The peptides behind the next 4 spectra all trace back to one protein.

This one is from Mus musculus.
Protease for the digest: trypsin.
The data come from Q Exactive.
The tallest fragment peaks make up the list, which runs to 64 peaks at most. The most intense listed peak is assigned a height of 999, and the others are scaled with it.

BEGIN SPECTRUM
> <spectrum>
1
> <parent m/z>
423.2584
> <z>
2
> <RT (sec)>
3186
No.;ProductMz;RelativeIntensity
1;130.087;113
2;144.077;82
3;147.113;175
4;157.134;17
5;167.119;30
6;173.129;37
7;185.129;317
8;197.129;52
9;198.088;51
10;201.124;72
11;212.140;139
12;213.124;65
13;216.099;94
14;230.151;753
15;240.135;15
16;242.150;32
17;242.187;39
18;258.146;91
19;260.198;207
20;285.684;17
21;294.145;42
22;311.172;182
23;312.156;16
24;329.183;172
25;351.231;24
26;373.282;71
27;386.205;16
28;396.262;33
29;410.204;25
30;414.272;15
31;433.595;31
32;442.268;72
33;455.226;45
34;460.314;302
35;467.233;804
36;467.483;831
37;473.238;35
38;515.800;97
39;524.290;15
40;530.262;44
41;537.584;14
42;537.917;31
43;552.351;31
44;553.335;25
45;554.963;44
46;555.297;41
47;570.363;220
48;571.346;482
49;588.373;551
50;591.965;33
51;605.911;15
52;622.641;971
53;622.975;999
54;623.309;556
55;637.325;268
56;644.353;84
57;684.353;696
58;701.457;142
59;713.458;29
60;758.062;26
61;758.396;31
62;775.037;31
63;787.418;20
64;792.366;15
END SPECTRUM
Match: [Carbamidomethyl]-SLQSLLK
Probability: 85%
Other candidates: anything else (15%)
Peak annotations: 130.087 y1-17, 147.113 y1, 230.151 a2, 240.135 b2-18, 242.187 y2-18, 258.146 b2, 260.198 y2, 285.684 y5-18^2+, 311.172 int LQS-18, 329.183 int LQS, 351.231 y6^2+, 373.282 y3, 386.205 b3, 442.268 int LQSL, 455.226 b4-18, 460.314 y4, 473.238 b4, 570.363 y5-18, 571.346 y5-17, 588.373 y5, 701.457 y6

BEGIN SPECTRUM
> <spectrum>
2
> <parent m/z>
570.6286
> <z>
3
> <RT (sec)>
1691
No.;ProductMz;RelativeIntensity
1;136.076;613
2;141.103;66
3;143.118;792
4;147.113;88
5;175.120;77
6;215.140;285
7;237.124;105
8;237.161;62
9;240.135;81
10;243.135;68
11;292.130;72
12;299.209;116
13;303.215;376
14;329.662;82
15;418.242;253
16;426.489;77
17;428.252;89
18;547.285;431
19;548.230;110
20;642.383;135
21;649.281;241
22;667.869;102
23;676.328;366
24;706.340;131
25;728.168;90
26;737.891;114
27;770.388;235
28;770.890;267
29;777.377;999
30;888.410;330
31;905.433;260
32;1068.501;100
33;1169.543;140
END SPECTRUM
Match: [Carbamidomethyl]-IKELTYQTEEDRK
Probability: 90%
Peak annotations: 136.076 Y immonium, 141.103 b2-18^2+, 143.118 a1, 147.113 y1, 215.140 int LT, 243.135 int EL, 292.130 int YQ, 299.209 b2, 303.215 y2, 329.662 y5-18^2+, 418.242 y3, 428.252 b3, 547.285 y4, 642.383 b5, 676.328 y5, 706.340 y11^2+, 770.388 y12^2+, 770.890 y12^2+ M+1, 777.377 y6, 888.410 y7-17, 905.433 y7, 1068.501 y8, 1169.543 y9

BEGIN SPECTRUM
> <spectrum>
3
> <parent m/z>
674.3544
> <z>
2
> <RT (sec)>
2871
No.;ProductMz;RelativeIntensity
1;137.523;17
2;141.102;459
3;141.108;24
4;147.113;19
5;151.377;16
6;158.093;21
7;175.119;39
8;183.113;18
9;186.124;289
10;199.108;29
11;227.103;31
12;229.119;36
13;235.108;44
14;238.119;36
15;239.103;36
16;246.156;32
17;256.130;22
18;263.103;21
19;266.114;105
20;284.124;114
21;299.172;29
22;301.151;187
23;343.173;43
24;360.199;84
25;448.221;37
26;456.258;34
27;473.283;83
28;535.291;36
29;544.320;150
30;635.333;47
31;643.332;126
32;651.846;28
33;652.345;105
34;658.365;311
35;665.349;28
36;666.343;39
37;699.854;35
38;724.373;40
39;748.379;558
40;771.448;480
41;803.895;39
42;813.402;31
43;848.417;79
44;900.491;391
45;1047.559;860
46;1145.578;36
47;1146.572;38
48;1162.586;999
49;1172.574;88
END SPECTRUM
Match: [Carbamidomethyl]-KDFELNALNAR
Probability: 85%
Other candidates: K[Carbamidomethyl]DFELNALNAR (5%)
These differ only in where the modification sits.
Peak annotations, taking the likeliest candidate: 158.093 y1-17, 175.119 y1, 186.124 b1, 235.108 int DF-28, 246.156 y2, 263.103 int DF, 284.124 b2-17, 299.172 int LNA, 301.151 b2, 343.173 y3-17, 360.199 y3, 448.221 b3, 456.258 y4-17, 473.283 y4, 544.320 y5, 658.365 y6, 665.349 prec-18^2+, 771.448 y7, 900.491 y8, 1047.559 y9, 1162.586 y10

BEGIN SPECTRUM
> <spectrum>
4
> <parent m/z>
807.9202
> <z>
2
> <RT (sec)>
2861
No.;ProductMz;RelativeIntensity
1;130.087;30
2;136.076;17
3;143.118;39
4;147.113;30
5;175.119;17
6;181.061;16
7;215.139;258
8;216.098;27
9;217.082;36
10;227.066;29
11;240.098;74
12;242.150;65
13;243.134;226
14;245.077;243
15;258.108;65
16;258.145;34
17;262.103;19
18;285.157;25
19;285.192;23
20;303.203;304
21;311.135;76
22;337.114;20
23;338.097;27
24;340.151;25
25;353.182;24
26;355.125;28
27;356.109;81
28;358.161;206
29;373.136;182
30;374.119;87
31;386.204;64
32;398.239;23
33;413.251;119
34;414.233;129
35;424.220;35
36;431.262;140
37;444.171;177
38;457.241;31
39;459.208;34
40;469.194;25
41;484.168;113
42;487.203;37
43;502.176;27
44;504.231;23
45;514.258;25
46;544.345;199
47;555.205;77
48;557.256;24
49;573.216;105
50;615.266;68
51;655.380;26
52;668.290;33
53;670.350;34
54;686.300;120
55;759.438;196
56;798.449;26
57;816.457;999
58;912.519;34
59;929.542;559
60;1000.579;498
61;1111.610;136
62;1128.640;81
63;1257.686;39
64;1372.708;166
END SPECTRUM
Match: IEDEQALGSQLQK[Formyl]K
Probability: 90%
Peak annotations: 130.087 y1-17, 147.113 y1, 215.139 a2, 216.098 int SQ, 217.082 int ED-28, 227.066 int ED-18, 240.098 int EQ-18, 242.150 int QL, 243.134 b2, 245.077 int ED, 258.108 int EQ, 258.145 int LGS, 285.157 int QK[Formyl], 285.192 y2-18, 303.203 y2, 340.151 b3-18, 355.125 int DEQ-18, 356.109 int EDE-18, 358.161 b3, 373.136 int DEQ, 374.119 int EDE, 386.204 int LGSQ, 398.239 int LQK[Formyl], 413.251 y3-18, 414.233 y3-17, 431.262 y3, 444.171 int DEQA, 457.241 int SQLQ, 459.208 a4, 469.194 b4-18, 487.203 b4, 502.176 int EDEQ, 544.345 y4, 615.266 b5, 655.380 y5-17, 668.290 b6-18, 686.300 b6, 759.438 y6, 798.449 y7-18, 816.457 y7, 912.519 y8-17, 929.542 y8, 1000.579 y9, 1111.610 y10-17, 1128.640 y10, 1257.686 y11, 1372.708 y12

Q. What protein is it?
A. Myosin-7 (Myh7, Q91Z83).